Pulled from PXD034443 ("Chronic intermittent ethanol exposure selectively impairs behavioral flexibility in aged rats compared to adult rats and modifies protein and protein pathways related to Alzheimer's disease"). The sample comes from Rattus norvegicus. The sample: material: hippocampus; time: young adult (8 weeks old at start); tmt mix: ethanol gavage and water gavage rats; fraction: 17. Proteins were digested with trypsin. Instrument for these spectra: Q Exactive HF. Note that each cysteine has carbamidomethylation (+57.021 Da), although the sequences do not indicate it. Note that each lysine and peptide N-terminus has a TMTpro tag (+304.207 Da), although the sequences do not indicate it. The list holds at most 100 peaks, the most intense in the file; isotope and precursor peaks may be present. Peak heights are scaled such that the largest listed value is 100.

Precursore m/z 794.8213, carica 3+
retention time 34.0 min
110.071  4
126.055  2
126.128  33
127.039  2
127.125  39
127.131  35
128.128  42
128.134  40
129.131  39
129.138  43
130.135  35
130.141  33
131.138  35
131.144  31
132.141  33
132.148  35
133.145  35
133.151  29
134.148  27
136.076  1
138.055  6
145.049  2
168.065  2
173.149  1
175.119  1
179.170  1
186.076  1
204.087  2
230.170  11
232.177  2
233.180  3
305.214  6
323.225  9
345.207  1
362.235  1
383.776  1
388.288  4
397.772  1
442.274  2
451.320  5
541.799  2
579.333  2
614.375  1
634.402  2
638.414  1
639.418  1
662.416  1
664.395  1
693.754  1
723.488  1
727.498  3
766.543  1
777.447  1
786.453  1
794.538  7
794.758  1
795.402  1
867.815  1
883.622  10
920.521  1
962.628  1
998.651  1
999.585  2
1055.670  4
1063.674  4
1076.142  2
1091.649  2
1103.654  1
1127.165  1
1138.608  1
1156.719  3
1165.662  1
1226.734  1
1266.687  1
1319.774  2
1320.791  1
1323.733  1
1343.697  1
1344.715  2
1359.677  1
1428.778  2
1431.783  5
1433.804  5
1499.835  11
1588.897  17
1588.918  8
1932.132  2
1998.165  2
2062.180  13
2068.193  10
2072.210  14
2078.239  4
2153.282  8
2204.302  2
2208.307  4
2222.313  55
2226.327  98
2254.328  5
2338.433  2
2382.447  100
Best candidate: GKPATYTGDKK
Estimated probability: 0.90
Alternatives: none in contention
Chemical formula: C83[13C]28H184N18[15N]8O29
Calculated monoisotopic mass: 2381.4425 Da
Intensity explained: 68%
Bond coverage: 9 of 10
Residues the ladder does not order: P3-A4
Ions assigned:
2382.447  precursor
129.138  reporter ion
128.128  reporter ion
128.134  reporter ion
127.125  reporter ion
129.131  reporter ion
130.135  reporter ion
131.138  reporter ion
133.145  reporter ion
127.131  reporter ion
132.148  reporter ion
130.141  reporter ion
132.141  reporter ion
126.128  reporter ion
131.144  reporter ion
133.151  reporter ion
134.148  reporter ion
1499.835  b9
883.622  y2
1588.918  y9
305.214  cleaved tag
451.320  y1
1055.670  y4
1063.674  b5
1156.719  y5
1319.774  y6
1932.132  b10
766.543  a2
362.235  b1
397.772  b2 2+
1226.734  b6
962.628  b4
136.076  imm. Y
664.395  b7 2+
786.453  y9-NH3 2+
998.651  y3